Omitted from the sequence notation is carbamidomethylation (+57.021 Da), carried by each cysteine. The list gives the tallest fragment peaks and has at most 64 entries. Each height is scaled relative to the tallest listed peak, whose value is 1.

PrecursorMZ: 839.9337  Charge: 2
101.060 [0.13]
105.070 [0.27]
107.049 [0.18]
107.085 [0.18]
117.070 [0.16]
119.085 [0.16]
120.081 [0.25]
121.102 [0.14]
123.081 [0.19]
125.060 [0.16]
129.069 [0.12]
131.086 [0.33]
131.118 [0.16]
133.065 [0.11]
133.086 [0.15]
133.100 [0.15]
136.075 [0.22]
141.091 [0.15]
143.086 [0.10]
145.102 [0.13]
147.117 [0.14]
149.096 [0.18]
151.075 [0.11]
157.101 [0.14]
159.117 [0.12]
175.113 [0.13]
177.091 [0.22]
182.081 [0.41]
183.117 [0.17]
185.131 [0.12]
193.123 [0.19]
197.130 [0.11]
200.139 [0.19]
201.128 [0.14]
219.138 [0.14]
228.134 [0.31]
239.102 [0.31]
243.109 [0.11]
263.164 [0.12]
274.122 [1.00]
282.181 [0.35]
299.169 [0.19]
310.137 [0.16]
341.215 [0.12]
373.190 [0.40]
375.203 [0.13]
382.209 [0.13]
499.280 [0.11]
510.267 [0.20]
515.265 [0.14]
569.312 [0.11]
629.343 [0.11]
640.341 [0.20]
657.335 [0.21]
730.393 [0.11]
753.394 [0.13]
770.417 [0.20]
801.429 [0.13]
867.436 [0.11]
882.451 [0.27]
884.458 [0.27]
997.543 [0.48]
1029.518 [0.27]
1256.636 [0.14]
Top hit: LCVPVANQFINLAGY
Posterior probability: 0.99
Chemical formula: C77H119N19O21S | Calculated monoisotopic mass: 1677.8549 Da | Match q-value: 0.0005 | Species: Saccharomyces cerevisiae | Observed mass: 1677.853 Da | Order not shown by the fragments: L1-C2, P4-V5, A6-Q8, I10-N11
Marked peaks: 120.081 is imm. F | 136.075 is imm. Y | 182.081 is y1 | 239.102 is y2 | 274.122 is b2 | 299.169 is internal-NLA | 310.137 is y3 | 341.215 is internal-INL | 373.190 is b3 | 375.203 is internal-FIN | 382.209 is internal-PVAN | 510.267 is internal-PVANQ | 569.312 is b5 | 657.335 is internal-PVANQF | 882.451 is b8 | 1029.518 is b9 | 1256.636 is b11

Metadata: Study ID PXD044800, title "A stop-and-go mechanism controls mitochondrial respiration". Source organism: Saccharomyces cerevisiae. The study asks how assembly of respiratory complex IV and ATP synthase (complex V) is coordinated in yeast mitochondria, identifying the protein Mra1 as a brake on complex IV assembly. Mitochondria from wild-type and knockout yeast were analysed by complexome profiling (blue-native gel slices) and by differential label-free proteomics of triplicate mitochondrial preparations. Protease used: trypsin. Acquisition was done on Orbitrap Exploris 480.